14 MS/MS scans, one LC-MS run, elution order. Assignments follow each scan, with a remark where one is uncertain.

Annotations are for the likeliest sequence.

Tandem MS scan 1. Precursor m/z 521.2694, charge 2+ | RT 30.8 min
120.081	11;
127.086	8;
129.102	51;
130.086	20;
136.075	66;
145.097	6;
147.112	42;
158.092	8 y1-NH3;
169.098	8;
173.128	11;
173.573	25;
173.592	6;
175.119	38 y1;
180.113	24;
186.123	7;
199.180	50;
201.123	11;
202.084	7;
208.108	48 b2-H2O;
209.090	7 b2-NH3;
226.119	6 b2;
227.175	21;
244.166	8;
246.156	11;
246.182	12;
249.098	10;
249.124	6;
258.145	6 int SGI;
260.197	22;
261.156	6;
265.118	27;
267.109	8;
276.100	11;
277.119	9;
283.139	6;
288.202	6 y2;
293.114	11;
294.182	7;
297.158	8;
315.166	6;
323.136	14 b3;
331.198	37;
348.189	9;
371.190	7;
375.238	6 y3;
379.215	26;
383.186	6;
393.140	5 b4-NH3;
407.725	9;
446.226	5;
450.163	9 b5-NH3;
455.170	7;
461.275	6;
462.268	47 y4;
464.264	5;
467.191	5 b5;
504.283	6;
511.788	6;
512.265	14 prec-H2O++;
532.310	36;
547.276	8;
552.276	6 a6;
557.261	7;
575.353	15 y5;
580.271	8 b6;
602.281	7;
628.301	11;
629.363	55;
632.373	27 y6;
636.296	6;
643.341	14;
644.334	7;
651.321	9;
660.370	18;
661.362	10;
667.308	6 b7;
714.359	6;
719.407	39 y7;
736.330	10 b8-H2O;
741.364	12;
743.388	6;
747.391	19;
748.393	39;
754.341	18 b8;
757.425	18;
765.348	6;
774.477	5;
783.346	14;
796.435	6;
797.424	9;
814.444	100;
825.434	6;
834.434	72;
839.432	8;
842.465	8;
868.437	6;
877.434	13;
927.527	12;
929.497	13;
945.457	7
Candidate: QPD(-18.01)SGISSIR
Confidence in the match: 50%

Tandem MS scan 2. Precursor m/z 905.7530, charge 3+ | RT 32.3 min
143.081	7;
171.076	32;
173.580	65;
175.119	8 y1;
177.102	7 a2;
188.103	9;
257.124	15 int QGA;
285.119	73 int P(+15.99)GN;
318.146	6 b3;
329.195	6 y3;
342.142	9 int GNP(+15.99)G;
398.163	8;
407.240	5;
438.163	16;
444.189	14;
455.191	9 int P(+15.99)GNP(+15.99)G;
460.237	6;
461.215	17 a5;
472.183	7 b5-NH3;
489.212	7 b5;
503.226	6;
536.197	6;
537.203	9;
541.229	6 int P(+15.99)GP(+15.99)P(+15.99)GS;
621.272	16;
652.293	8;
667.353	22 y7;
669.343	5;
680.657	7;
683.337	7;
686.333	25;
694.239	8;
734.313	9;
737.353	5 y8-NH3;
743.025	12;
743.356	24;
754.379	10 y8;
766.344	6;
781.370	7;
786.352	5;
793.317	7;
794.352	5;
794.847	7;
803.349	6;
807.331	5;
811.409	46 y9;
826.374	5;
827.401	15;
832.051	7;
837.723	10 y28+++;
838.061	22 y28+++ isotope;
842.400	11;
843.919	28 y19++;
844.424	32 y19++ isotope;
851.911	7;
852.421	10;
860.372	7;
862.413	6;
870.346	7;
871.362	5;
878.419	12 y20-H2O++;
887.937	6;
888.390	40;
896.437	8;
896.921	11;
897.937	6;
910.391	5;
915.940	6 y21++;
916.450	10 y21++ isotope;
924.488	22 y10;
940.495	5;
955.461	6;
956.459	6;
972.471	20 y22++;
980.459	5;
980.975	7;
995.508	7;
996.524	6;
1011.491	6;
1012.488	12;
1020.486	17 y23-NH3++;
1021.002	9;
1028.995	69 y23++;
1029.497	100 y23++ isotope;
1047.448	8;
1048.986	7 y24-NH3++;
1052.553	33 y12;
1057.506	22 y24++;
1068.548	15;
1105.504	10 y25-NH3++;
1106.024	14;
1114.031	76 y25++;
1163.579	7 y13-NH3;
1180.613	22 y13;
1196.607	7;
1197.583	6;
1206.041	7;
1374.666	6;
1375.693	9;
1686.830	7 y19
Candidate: GFP(+15.99)GNP(+15.99)GP(+15.99)P(+15.99)GSP(+15.99)GAAGHQGAIGSP(+15.99)GPAGPR
Confidence in the match: 65%

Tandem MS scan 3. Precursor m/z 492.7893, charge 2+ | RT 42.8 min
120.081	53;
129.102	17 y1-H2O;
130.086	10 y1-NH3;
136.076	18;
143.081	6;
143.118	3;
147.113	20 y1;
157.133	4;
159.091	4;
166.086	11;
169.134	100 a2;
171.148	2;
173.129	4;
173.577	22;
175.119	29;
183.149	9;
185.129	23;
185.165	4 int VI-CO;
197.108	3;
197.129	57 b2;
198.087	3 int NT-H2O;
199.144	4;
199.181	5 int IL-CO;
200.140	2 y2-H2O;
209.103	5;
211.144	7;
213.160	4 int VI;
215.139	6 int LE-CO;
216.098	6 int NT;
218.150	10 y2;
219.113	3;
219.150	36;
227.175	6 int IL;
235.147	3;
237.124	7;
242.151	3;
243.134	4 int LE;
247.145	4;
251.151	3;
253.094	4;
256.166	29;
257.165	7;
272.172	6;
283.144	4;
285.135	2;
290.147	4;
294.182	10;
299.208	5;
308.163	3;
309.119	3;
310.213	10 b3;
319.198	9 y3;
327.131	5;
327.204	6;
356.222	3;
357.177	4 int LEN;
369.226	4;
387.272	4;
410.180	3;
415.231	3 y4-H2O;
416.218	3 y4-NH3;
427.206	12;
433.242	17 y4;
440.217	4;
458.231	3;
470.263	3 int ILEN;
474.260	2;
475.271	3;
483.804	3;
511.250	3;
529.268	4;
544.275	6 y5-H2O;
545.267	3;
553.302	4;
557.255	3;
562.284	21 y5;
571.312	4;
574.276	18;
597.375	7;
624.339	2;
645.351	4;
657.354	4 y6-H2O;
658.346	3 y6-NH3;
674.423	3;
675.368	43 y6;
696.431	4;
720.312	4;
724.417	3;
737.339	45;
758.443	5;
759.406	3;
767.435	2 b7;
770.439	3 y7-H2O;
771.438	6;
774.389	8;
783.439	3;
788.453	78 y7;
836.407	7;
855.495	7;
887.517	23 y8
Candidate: PVILENTAK
Confidence in the match: 99%
Chemical formula: C44H77N11O14
Monoisotopic mass: 983.5651 Da
Intensity explained: 47%
Backbone bonds with an ion: 8 of 8

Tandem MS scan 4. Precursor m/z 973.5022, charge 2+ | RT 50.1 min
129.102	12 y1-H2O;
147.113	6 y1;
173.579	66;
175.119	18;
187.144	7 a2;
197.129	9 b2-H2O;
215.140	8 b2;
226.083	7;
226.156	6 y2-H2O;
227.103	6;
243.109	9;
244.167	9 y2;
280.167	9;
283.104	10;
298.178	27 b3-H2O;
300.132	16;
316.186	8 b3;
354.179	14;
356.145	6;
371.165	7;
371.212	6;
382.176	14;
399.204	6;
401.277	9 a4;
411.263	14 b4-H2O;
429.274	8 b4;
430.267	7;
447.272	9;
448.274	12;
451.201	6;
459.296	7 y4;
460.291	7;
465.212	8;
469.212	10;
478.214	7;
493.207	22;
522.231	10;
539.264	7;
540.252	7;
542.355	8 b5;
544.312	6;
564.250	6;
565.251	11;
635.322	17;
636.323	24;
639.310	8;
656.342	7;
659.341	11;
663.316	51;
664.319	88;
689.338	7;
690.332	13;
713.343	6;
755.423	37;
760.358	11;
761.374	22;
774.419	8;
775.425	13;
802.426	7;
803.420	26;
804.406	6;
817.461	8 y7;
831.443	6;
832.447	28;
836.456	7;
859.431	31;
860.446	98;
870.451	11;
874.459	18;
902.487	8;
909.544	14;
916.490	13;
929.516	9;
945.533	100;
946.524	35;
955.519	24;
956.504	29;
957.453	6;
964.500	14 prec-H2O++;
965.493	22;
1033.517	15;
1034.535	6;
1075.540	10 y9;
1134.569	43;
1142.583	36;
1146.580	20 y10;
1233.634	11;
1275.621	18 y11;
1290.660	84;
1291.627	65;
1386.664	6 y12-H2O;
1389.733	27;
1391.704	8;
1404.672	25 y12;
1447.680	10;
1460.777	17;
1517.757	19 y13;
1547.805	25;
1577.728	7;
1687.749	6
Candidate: LTTIIEEAEETQESKPK
Confidence in the match: 90%
Chemical formula: C83H140N20O33
Monoisotopic mass: 1944.9892 Da
Intensity explained: 15%
Backbone bonds with an ion: 11 of 16
Species: Mus musculus

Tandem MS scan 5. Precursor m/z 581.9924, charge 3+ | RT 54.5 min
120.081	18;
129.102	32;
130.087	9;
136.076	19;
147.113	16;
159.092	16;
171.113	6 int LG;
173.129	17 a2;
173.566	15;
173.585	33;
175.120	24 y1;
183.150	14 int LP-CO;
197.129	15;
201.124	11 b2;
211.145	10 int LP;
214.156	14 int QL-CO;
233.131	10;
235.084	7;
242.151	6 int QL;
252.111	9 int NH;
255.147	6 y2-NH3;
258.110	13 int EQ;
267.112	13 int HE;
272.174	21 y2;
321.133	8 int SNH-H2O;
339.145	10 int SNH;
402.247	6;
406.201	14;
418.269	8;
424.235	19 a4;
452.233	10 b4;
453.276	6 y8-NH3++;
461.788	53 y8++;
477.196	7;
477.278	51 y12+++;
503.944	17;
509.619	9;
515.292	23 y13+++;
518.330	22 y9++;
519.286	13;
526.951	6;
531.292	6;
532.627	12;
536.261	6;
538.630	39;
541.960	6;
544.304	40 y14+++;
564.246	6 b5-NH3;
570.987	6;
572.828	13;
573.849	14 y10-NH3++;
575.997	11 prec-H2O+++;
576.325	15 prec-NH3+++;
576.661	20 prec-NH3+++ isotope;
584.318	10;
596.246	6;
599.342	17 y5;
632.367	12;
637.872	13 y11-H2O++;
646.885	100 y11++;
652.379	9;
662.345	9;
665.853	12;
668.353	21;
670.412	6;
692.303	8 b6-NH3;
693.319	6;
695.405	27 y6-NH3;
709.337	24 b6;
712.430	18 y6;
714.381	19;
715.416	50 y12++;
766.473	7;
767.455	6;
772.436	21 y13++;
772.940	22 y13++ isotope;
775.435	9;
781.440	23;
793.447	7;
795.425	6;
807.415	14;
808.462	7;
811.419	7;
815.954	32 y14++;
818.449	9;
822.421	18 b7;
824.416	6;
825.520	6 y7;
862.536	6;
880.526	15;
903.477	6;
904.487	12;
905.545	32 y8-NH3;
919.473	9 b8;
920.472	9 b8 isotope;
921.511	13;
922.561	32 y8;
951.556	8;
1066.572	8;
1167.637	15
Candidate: ISNHEQLPILGNRPR
Confidence in the match: 99%
Chemical formula: C75H126N26O22
Monoisotopic mass: 1742.9540 Da
Intensity explained: 58%
Backbone bonds with an ion: 11 of 14
Species: Mus musculus

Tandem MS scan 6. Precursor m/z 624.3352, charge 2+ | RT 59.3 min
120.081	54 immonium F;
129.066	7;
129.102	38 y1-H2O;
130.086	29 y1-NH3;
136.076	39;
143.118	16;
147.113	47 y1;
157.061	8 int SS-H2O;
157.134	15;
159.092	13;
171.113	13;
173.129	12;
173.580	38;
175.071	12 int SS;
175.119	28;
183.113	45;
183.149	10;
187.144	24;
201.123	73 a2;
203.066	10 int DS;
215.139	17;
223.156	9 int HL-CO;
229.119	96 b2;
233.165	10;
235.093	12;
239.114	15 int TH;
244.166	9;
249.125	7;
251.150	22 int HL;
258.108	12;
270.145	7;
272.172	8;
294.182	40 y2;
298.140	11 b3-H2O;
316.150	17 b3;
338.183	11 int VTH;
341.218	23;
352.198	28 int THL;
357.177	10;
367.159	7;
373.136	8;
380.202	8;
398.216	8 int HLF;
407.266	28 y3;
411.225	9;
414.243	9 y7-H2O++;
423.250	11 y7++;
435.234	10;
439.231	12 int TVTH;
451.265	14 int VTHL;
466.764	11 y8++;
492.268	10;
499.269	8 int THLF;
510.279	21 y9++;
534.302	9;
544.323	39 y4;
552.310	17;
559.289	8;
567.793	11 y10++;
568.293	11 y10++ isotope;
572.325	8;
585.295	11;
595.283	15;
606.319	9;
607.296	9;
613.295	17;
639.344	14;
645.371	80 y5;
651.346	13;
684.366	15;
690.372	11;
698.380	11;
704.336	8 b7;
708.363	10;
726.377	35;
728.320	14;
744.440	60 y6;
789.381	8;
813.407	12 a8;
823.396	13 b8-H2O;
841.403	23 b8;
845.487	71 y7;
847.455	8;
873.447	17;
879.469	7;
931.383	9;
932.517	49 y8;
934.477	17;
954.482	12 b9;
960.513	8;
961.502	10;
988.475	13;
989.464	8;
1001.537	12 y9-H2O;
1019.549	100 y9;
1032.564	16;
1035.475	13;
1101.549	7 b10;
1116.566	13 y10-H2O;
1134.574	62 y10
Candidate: LDSSTVTHLFK
Confidence in the match: 99%
Chemical formula: C56H90N14O18
Monoisotopic mass: 1246.6558 Da
Intensity explained: 61%
Backbone bonds with an ion: 10 of 10
Species: Mus musculus

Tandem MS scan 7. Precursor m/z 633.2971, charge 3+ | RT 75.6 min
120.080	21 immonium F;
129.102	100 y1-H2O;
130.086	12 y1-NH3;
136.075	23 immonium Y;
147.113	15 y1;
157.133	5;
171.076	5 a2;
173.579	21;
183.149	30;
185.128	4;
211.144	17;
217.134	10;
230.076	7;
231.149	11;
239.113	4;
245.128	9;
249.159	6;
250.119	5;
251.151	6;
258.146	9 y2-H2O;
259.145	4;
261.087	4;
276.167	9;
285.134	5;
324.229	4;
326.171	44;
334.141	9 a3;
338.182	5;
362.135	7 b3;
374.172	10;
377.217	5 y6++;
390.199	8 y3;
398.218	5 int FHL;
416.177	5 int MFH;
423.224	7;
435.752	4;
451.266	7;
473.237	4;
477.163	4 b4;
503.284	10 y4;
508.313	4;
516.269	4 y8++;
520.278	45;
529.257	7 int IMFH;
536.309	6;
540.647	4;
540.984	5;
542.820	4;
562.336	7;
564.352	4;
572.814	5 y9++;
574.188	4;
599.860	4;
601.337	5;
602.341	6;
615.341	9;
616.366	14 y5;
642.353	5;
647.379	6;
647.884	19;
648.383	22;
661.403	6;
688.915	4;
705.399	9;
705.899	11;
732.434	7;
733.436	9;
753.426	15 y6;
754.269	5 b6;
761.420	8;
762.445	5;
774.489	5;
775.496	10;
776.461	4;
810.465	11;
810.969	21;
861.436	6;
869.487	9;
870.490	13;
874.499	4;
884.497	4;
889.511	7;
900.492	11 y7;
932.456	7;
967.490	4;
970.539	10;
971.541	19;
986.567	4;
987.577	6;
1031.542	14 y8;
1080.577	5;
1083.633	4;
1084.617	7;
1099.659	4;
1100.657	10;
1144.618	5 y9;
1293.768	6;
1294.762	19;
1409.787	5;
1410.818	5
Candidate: T(-18.01)DYDNYIMFHLINEK
Confidence in the match: 50%
Other possibilities: TD(-18.01)YDNYIMFHLINEK (25%); TDYD(-18.01)NYIMFHLINEK (15%)
The peaks do not settle the modification site.
Species: Mus musculus

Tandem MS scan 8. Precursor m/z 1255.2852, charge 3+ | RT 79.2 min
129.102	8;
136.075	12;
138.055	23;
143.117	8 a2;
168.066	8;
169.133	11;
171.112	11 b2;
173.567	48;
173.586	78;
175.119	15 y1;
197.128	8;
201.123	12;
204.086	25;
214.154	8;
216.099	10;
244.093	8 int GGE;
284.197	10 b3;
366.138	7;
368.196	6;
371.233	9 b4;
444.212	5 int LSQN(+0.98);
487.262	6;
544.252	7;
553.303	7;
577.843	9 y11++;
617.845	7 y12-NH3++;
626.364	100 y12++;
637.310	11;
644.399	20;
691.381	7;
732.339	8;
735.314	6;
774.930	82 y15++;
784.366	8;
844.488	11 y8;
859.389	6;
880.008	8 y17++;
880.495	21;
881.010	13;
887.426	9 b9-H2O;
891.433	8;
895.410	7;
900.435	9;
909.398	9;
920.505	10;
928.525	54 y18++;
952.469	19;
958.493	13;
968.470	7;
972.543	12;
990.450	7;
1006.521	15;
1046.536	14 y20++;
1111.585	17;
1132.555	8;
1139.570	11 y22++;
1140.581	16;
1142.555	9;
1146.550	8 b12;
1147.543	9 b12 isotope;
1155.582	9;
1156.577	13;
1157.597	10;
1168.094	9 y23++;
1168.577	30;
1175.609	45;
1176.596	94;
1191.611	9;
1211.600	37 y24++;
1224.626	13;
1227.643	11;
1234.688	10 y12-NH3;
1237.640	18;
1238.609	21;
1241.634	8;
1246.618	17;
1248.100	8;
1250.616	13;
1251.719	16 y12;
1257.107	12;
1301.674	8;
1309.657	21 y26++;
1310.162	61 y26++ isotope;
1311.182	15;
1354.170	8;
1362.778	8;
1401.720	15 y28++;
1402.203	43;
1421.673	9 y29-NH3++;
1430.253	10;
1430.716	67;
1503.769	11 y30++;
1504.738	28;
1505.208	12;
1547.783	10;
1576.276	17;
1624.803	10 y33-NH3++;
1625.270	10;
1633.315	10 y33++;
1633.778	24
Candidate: GLLSQN(+0.98)GSFGPSPVSGGEC(+45.99)SPPLPAEPPGRPLSATLSR
Confidence in the match: 85%
Chemical formula: C162H259N45O54S2
Monoisotopic mass: 3762.8345 Da
Intensity explained: 34%
Backbone bonds with an ion: 18 of 37
Species: Mus musculus

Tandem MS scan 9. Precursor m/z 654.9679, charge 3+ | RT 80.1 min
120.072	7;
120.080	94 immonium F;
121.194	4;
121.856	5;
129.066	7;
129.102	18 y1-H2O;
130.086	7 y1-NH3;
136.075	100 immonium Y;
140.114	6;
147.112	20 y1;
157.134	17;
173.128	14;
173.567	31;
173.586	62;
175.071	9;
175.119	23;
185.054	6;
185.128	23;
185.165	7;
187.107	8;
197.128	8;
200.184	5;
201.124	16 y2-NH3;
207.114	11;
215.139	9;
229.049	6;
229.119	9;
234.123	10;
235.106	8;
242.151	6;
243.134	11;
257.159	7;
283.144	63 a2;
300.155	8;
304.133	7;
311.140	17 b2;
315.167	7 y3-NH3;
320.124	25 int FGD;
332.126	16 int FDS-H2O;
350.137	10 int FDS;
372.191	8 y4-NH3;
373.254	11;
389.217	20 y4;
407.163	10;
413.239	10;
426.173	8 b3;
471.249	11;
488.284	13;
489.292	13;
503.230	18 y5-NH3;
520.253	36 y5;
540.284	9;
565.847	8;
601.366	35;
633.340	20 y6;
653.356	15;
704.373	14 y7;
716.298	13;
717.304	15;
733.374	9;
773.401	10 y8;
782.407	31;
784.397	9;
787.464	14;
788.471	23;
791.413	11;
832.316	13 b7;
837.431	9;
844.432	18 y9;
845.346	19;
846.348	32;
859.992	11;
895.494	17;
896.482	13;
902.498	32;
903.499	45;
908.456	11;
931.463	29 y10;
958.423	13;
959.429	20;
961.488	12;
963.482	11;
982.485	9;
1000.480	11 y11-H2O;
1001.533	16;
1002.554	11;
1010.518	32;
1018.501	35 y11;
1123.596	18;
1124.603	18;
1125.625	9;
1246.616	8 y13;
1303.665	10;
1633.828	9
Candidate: YFDSFGDLSSAS(-18.01)AIMGNAK
Confidence in the match: 50%
Other possibilities: YFDSFGDLSS(-18.01)ASAIMGNAK (30%)
The peaks do not settle the modification site.

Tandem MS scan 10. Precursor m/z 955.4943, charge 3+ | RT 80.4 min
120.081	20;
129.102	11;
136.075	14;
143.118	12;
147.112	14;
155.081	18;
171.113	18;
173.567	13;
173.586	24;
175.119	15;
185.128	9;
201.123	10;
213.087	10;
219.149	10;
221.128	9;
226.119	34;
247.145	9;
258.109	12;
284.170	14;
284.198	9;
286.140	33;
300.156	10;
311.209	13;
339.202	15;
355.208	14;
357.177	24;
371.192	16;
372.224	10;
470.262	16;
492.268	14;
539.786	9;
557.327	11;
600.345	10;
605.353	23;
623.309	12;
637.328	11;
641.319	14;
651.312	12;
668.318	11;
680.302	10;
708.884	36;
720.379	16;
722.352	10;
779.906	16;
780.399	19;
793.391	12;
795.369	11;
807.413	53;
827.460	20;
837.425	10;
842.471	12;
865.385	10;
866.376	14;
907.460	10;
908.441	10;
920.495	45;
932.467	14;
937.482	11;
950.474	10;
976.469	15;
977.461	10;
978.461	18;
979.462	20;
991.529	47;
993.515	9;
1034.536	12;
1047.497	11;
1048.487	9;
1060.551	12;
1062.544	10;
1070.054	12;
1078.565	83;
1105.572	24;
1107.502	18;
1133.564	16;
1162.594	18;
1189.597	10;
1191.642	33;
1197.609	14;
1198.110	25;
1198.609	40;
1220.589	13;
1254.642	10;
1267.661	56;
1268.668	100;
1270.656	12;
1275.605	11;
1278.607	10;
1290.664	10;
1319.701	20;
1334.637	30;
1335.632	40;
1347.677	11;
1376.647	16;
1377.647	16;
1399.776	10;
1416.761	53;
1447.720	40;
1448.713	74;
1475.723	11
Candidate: no confident match

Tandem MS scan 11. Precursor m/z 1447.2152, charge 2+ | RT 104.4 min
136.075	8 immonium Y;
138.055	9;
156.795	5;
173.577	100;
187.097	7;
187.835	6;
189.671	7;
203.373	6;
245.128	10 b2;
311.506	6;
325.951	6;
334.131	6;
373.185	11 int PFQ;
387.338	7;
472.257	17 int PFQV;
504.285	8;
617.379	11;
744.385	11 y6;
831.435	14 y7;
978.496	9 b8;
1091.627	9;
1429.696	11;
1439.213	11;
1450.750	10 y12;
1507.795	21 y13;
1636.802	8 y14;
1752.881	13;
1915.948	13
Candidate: FPYPFQVVYDEGPLYVFSPTEELR picked at isotope +1
Confidence in the match: 90%
Chemical formula: C140H194N28O39
Monoisotopic mass: 2891.4058 Da
Intensity explained: 33%
Backbone bonds with an ion: 7 of 23
Species: Mus musculus

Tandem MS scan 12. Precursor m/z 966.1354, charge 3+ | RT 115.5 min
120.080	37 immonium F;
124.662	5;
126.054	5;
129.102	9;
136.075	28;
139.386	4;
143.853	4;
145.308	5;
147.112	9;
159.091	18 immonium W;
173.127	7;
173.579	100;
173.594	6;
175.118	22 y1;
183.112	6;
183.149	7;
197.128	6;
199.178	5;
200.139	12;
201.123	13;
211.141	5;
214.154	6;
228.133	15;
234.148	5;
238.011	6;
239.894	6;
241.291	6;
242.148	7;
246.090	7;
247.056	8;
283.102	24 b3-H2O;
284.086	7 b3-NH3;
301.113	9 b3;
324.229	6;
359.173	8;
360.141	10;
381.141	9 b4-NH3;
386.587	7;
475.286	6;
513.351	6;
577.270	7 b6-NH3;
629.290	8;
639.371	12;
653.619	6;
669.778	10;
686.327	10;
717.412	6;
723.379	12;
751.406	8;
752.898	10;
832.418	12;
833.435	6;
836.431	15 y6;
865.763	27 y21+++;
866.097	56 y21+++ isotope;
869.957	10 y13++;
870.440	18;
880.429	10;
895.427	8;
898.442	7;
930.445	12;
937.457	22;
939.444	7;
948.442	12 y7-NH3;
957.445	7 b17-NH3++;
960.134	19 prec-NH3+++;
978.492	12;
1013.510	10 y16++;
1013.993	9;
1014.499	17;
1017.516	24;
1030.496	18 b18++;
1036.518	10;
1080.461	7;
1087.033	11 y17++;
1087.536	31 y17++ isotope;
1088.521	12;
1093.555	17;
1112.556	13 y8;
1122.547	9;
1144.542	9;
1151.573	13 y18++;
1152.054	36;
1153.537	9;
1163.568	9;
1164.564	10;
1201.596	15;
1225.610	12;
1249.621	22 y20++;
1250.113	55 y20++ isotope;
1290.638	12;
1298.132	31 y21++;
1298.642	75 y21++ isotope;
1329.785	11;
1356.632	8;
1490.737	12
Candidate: QGDPPVEFATDRVEELFEWFQSIR picked at isotope +1
Confidence in the match: 75%
Other possibilities: QGDPPVEFATDRVEELFEWFQ(+0.98)SIR (10%)
Deamidation and a 13C precursor both add about 1 Da.
Species: Mus musculus

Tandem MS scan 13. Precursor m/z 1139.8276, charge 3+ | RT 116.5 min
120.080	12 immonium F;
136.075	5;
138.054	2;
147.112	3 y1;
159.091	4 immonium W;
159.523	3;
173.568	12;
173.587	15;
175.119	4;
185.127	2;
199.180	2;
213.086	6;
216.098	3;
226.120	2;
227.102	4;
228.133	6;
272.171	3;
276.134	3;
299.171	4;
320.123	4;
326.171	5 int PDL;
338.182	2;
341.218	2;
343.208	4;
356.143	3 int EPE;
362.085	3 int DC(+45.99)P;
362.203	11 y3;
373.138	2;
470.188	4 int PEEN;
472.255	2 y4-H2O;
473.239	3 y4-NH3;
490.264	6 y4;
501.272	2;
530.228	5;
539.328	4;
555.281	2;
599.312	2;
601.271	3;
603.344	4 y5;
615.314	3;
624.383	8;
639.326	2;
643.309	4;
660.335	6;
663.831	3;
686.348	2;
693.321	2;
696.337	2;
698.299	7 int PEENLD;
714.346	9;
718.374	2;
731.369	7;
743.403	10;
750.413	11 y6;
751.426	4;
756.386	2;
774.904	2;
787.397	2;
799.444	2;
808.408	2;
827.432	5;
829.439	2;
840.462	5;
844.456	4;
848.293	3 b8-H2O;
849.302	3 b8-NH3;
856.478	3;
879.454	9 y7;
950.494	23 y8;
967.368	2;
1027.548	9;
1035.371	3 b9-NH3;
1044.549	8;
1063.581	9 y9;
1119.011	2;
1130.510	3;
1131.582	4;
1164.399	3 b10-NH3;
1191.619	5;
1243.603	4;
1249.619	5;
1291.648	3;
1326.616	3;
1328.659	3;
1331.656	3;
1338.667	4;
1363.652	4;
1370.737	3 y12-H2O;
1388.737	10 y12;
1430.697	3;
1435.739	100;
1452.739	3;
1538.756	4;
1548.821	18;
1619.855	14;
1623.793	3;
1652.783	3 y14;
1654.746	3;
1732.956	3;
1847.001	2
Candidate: GFSDEDNTWEPEENLDC(+45.99)PDLIAEFLQSQK picked at isotope +2
Confidence in the match: 85%
Chemical formula: C147H215N35O55S2
Monoisotopic mass: 3414.4544 Da
Intensity explained: 26%
Backbone bonds with an ion: 10 of 28
Species: Mus musculus

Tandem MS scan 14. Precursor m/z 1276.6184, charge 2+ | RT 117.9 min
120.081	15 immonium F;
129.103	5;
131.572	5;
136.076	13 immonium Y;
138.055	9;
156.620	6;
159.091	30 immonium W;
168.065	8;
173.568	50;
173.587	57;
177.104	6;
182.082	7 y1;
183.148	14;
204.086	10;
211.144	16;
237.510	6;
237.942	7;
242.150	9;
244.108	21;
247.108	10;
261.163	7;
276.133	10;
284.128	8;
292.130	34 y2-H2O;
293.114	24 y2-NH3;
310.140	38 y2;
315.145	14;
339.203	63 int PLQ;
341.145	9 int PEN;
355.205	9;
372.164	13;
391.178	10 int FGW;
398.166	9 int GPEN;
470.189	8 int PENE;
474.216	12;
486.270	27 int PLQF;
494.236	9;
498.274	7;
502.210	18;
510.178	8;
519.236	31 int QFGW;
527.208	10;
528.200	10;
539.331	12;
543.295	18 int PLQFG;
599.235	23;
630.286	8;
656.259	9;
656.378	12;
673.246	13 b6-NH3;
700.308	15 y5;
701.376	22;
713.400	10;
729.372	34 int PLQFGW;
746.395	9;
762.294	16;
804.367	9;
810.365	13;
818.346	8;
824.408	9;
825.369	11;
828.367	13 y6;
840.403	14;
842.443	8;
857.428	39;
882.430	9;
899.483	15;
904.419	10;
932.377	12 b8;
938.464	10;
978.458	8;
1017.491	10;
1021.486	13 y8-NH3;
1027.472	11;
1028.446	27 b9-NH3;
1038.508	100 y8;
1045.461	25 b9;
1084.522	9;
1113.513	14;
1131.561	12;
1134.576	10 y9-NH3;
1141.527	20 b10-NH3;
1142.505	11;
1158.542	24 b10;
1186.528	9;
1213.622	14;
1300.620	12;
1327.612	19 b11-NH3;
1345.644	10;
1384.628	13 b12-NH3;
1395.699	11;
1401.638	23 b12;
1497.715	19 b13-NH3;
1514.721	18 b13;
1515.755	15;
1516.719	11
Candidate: YGPENEQNLLWGLPLQFGWQY
Confidence in the match: 99%
Chemical formula: C122H166N28O33
Monoisotopic mass: 2551.2172 Da
Intensity explained: 48%
Backbone bonds with an ion: 9 of 20

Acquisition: Source species: Mus musculus. Experimental condition: material: lacrimal gland; strain: NOR/LtJ (NOD-derived); health: Sjögren's disease model (dry eye); time: 38 weeks of age; extract: urea lysate, S-Trap tryptic digest. Proteolysis: trypsin. The instrument in this experiment was Orbitrap Fusion ETD; ions were fragmented by HCD.